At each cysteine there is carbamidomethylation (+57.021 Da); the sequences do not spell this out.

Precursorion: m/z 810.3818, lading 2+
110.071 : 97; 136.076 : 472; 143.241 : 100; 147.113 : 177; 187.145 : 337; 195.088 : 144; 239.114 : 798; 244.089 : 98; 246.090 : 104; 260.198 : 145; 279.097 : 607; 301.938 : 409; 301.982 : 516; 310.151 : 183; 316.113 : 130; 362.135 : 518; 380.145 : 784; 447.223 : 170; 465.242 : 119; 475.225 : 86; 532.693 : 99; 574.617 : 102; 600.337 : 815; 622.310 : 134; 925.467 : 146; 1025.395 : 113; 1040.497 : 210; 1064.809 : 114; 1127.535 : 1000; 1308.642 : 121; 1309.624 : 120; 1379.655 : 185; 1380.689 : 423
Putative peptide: YDTISDNPNPDQIK (near certain, 99%)
Modified residues: none | Formula: C69H106N18O27 | Calculated monoisotopic mass: 1618.7475 Da | Matched intensity: 52% | Bonds covered: 8 of 13 | Observed mass: 1618.749 Da | Order taken from the database: Y1-D2, N7-N9, P10-Q12
Fragment matches: 136.076 (imm. Y), 147.113 (y1+), 260.198 (y2+), 279.097 (b2+), 362.135 (b3-H2O+), 380.145 (b3+), 475.225 (b4-H2O+), 600.337 (y5+), 925.467 (y8+), 1040.497 (y9+), 1127.535 (y10+)

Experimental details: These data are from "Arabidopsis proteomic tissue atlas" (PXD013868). The sample was sourced from Arabidopsis thaliana. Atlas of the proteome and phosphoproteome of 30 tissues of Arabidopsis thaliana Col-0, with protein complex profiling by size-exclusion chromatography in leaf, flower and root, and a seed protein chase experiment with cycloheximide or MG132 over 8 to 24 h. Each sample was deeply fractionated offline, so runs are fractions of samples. Sample details: strain: Columbia-0; genotype: wild type. Proteins were subjected to digestion with trypsin. Mass spectrometer: Q Exactive HF. Fragmentation method: HCD.